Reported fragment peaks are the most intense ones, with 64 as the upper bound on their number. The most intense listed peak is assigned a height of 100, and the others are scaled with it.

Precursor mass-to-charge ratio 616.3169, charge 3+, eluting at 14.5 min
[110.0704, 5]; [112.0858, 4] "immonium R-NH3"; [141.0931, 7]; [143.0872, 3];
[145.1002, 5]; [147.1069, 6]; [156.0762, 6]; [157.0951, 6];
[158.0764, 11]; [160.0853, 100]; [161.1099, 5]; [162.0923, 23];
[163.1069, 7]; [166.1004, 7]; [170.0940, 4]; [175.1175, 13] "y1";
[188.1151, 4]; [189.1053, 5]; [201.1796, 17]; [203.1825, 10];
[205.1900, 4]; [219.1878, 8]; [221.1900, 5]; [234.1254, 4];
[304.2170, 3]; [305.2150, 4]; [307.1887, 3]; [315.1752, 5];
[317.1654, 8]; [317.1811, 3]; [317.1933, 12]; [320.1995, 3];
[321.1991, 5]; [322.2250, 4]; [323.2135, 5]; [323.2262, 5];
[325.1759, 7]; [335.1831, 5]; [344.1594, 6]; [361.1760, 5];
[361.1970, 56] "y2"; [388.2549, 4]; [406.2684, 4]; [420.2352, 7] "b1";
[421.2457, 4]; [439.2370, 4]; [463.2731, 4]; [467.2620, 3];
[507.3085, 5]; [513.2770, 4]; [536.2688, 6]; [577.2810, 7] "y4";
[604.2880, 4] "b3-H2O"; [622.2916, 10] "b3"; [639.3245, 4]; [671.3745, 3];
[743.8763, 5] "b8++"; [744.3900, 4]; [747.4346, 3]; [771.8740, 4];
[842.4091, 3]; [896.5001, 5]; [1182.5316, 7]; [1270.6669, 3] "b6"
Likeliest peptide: [iTRAQ8plex]-DSDK[iTRAQ8plex]TDTDWR [99%]
Elemental formula: C64[13C]14H123N21[15N]2O28
Error: -1.6 ppm
Intensity explained: 21%
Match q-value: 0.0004
Source protein: Eukaryotic translation initiation factor 4B (Eif4b, Q8BGD9)
Taxon: Mus musculus
Measured neutral mass: 1845.929 Da
Order not fixed by the main ion series: S2-D3, K4-D6, T7-D8

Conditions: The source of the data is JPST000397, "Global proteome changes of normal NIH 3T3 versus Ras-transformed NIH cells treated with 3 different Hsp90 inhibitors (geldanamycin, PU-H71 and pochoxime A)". Source species: Mus musculus. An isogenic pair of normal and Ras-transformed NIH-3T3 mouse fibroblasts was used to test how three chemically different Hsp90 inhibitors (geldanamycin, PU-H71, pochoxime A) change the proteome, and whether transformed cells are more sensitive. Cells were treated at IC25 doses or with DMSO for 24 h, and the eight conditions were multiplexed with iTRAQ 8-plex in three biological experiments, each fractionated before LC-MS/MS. Cell pellets after 24 h inhibitor or DMSO treatment; tryptic digestion, iTRAQ 8-plex labelling, peptide fractionation, LC-MS/MS on TripleTOF 5600, quantification with ProteinPilot. Experimental condition: material: cultured fibroblast cells; time: 24 h treatment; medium: DMEM with 10% fetal bovine serum; mixed in run: normal NIH-3T3 and Ras-transformed NIH-3T3 cells treated with vehicle (DMSO), geldanamycin, PU-H71 or pochoxime A. Protease for the digest: trypsin. Data were collected on TripleTOF 5600.